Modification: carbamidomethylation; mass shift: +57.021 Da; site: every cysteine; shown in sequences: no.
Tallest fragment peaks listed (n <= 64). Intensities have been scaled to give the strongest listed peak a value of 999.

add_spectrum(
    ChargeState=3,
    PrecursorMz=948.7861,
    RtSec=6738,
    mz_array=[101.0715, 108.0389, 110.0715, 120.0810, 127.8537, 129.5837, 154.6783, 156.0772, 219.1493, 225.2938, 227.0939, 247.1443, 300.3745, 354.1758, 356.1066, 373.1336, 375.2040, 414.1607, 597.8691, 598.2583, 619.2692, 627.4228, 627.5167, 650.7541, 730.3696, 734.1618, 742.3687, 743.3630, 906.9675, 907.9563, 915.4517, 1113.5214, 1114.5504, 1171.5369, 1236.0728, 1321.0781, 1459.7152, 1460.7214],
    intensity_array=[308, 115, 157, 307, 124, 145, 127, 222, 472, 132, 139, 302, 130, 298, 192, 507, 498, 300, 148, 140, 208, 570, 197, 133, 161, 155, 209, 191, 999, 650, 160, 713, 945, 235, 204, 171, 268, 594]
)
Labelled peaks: [(156.08, "y1"), (742.37, "y6"), (1459.72, "y13"), (730.37, "y13++"), (906.97, "y16++"), (1113.52, "y20++"), (247.14, "b2"), (375.20, "b3"), (619.27, "b5"), (219.15, "a2"), (354.18, "internal PQQ"), (373.13, "internal QED"), (414.16, "internal DPNS"), (101.07, "Imm-Q"), (110.07, "Imm-H"), (120.08, "Imm-F")]
Candidates, best first:
1) VFQEDPNSDPQQPTFSLTAHLHQAH | strong, 90%
Calculated mass: 2843.3263 Da | Precursor mass error: +3.6 ppm | Bonds covered: 7 of 24 | Protein: Probable cytosolic iron-sulfur protein assembly protein CIAO1 (CIAO1, O76071) | Position in protein: 278-302 | Observed mass: 2843.336 Da

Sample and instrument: This sample is of Homo sapiens origin. The data were collected using HCD fragmentation.